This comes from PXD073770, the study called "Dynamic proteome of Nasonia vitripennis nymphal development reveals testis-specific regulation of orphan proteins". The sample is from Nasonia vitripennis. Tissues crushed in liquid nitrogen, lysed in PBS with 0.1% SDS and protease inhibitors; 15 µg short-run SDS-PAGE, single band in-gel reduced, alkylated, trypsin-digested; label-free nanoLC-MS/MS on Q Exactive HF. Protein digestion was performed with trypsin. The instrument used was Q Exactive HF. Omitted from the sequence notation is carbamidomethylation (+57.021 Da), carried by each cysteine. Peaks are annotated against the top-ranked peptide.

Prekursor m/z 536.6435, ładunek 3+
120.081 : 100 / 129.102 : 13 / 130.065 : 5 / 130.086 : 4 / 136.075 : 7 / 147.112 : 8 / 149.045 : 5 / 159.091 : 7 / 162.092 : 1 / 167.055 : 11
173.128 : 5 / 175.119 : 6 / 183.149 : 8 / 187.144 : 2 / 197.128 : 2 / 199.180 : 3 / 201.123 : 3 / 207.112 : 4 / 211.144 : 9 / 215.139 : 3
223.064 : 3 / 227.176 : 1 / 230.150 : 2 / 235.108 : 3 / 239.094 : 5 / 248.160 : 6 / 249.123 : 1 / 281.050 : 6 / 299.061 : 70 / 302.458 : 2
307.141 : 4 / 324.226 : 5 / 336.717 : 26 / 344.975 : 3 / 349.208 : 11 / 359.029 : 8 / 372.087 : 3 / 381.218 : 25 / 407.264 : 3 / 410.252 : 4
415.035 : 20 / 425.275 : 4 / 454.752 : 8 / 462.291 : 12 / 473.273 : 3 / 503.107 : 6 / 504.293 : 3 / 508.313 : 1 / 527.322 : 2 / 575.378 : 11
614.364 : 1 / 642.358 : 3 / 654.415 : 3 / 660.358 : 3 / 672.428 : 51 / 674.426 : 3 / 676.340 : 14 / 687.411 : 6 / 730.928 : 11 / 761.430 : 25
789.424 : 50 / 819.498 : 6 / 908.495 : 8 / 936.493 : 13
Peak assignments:
| m/z | ion |
|---|---|
| 147.11 | y1 +K |
| 248.16 | y2 +T |
| 349.21 | y3 +T |
| 462.29 | y4 +L |
| 575.38 | y5 +L |
| 672.43 | y6 +P |
| 336.72 | y6^2 |
| 819.50 | y7 +F |
| 410.25 | y7^2 |
| 687.41 | y12^2 |
| 730.93 | y13^2 +S |
| 235.11 | b2 +FS |
| 504.29 | b4 +LR |
| 676.34 | b6 +DG |
| 789.42 | b7 +I |
| 936.49 | b8 +F |
| 129.10 | y1-H2O |
| 130.09 | y1-NH3 |
| 230.15 | y2-H2O |
| 654.42 | y6-H2O |
| 207.11 | a2 |
| 761.43 | a7 |
| 908.50 | a8 |
| 173.13 | internal-SL-CO |
| 183.15 | internal-PL-CO |
| 187.14 | internal-LT-CO |
| 197.13 | internal-LT-H2O |
| 199.18 | internal-LL-CO |
| 201.12 | internal-SL |
| 211.14 | internal-PL |
| 215.14 | internal-LT |
| 227.18 | internal-LL |
| 324.23 | internal-PLL |
| 425.28 | internal-PLLT |
| 120.08 | imm(F) |
Proposed sequence: FSLRDGIFPLLTTK, 0.99
Mods: none; Backbone bonds with an ion: 11 of 13; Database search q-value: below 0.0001; Measured neutral mass: 1606.909 Da; Order taken from the database: L3-R4, D5-G6